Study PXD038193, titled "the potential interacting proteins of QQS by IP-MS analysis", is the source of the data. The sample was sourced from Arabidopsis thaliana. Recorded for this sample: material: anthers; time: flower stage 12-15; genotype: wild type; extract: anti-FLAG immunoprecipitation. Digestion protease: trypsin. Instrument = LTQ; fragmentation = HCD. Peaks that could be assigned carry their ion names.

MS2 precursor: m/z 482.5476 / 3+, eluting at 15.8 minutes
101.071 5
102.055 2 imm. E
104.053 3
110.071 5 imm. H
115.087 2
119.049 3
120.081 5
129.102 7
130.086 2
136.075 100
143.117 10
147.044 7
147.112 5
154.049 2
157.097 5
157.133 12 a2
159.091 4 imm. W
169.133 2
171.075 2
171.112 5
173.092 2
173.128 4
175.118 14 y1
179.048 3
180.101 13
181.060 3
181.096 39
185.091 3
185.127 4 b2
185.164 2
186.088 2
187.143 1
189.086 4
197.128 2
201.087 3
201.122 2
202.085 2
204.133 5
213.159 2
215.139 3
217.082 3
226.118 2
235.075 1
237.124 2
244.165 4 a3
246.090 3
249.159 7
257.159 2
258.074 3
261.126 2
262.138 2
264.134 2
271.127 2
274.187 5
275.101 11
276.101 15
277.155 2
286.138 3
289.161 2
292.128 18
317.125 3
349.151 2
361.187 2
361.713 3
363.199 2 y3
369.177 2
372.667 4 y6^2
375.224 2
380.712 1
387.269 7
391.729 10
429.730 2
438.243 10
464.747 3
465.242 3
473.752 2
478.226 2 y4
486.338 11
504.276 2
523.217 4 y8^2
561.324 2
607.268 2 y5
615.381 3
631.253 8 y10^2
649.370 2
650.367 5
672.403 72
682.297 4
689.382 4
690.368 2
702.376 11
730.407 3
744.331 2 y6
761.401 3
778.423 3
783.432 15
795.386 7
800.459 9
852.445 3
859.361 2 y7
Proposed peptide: ALSEWDHEDSTR (90%)
PTMs: none
Monoisotopic mass: 1444.6219 Da
Share of listed intensity explained: 11%
Measured neutral mass: 1444.621 Da
Probable second peptide in the scan: YQGEVIVR, 2+, precursor 482.27. Ions: 274.187: y2, 292.128: b2, 349.151: b3, 387.269: y3, 486.338: y4, 615.381: y5, 672.403: y6, 800.459: y7